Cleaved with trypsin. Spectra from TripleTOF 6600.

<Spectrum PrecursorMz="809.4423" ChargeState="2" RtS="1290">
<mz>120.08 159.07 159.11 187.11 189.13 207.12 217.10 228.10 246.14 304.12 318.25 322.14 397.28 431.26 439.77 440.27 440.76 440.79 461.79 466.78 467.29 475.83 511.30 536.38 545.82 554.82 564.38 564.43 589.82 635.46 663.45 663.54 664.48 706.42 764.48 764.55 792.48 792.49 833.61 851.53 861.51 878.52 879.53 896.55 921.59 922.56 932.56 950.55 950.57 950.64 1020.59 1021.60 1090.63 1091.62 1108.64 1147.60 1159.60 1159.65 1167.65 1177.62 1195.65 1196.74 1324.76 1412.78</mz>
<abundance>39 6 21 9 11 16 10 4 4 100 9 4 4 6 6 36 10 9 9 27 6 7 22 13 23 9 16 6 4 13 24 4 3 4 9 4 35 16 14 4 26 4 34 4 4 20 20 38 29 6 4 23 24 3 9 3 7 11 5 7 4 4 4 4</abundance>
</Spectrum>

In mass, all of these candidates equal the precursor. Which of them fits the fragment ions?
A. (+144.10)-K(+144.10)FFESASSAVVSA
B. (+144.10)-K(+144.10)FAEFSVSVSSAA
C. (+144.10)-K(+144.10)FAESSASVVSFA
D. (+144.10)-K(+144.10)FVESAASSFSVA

Chosen: D ((+144.10)-K(+144.10)FVESAASSFSVA).

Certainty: confident
Marked peaks:
  189.13 y2
  564.38 b2
  663.45 b3
  792.48 b4
  879.53 b5
  950.55 b6
  1021.60 b7
  511.30 b7 2+
  1108.64 b8
  554.82 b8 2+
  1195.65 b9
  861.51 b5-H2O
  932.56 b6-H2O
  466.78 b6-H2O 2+
  1090.63 b8-H2O
  1091.62 b8-NH3
  545.82 b8-H2O 2+
  1177.62 b9-H2O
  589.82 b9-NH3 2+
  536.38 a2
  635.46 a3
  851.53 a5
  922.56 a6
  159.11 internal-SV-CO
  187.11 internal-SV
  120.08 imm. F